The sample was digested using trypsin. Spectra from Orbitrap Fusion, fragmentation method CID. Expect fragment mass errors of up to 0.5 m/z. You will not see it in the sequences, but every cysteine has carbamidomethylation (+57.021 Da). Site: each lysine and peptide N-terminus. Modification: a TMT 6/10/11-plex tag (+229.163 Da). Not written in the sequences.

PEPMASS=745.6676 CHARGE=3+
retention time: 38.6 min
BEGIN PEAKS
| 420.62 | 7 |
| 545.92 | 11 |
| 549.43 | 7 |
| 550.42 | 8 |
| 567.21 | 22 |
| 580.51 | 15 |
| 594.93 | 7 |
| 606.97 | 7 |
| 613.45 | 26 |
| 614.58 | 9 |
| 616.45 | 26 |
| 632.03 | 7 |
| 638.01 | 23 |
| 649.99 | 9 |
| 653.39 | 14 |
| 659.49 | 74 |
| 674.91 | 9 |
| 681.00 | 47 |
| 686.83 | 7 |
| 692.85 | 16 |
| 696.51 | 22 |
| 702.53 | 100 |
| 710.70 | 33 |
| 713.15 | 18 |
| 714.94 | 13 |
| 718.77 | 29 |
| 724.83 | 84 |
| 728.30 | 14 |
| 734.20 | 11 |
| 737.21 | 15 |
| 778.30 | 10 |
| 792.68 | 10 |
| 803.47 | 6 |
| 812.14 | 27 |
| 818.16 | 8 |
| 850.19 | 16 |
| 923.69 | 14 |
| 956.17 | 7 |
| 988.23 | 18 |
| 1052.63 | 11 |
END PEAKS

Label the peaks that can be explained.
- y14++, 812.14
- b3 +VM(ox)H, 613.45
- b12++, 792.68
- b13++ +D, 850.19
- b13+++, 567.21
- b14++ +F, 923.69
- b15++ +E, 988.23
- b16++ +E, 1052.63
- b11-H2O++, 714.94
- b3 13C, 614.58

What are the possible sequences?
- VM(ox)HPETM(ox)NTSGHDFEEL (confidence 0.98)

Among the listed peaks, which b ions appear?
b3, b12, b13, b14, b15 and b16.

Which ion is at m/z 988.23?
m/z 988.23 is assigned as b15++, that is, the first 15 residues (VMHPETMNTSGHDFE), charge 2+.

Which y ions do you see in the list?
y14.

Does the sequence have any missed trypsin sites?
No, none.